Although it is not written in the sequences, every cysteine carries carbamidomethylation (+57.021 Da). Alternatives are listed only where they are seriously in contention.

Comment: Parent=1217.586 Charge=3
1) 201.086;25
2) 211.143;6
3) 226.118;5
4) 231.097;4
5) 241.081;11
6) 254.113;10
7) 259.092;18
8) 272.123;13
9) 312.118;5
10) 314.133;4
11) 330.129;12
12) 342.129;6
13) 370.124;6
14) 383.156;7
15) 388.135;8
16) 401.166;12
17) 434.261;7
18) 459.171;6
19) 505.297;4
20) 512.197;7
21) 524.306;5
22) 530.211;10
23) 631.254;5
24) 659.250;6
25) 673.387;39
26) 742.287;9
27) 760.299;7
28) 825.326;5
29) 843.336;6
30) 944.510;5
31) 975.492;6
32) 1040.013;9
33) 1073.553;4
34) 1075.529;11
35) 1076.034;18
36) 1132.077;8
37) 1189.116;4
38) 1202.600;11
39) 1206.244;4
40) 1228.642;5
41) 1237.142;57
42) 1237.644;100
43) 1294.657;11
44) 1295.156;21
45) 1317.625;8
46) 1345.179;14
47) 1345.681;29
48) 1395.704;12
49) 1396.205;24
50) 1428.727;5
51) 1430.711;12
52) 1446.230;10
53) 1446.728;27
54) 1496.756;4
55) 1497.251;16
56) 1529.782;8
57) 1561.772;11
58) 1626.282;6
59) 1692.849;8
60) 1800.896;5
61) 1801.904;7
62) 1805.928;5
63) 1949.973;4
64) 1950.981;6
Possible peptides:
#1 EAAEEETTTTDPLLAEGSLYVIDEERDPAASTVK: 99%
Mods: none; Molecular formula: C155H248N38O63; Intensity explained: 90%; Protein: Putative transporter protein (CTHT_0004080, G0RZT1); Protein positions: 654-687; Species: Chaetomium thermophilum; Order not fixed by the main ion series: E1-A2, P12-L13, G17-S18, R26-D27, P28-A29, S31-K34
Labelled peaks:
| m/z | ion |
|---|---|
| 201.086 | b2 |
| 211.143 | internal PL |
| 231.097 | internal ET |
| 241.081 | internal EE-H2O |
| 254.113 | b3-H2O |
| 259.092 | internal EE |
| 272.123 | b3 |
| 312.118 | internal AEE-H2O |
| 314.133 | internal TDP |
| 330.129 | internal AEE |
| 370.124 | internal EEE-H2O |
| 383.156 | b4-H2O |
| 388.135 | internal EEE |
| 401.166 | b4 |
| 434.261 | y4 |
| 459.171 | internal AEEE |
| 505.297 | y5 |
| 512.197 | b5-H2O |
| 524.306 | internal PLLAE |
| 530.211 | b5 |
| 631.254 | a6 |
| 659.250 | b6 |
| 673.387 | y7 |
| 742.287 | b7-H2O |
| 760.299 | b7 |
| 843.336 | b8-H2O |
| 944.510 | y9 |
| 975.492 | y18²⁺ |
| 1040.013 | y19²⁺ |
| 1073.553 | y10 |
| 1075.529 | y20²⁺ |
| 1076.034 | y20²⁺ isotope |
| 1132.077 | y21²⁺ |
| 1202.600 | y11 |
| 1237.142 | y23²⁺ |
| 1237.644 | y23²⁺ isotope |
| 1294.657 | y24²⁺ |
| 1295.156 | y24²⁺ isotope |
| 1317.625 | y12 |
| 1345.179 | y25²⁺ |
| 1345.681 | y25²⁺ isotope |
| 1395.704 | y26²⁺ |
| 1396.205 | y26²⁺ isotope |
| 1430.711 | y13 |
| 1446.230 | y27²⁺ |
| 1446.728 | y27²⁺ isotope |
| 1496.756 | y28²⁺ |
| 1529.782 | y14 |
| 1692.849 | y15 |
| 1805.928 | y16 |
| 1949.973 | y18 |
| 1950.981 | y18 isotope |

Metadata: This one is from Thermochaetoides thermophila. Cleavage enzyme: trypsin. The mass spectrometer used was Orbitrap Fusion Lumos, with HCD as the fragmentation method.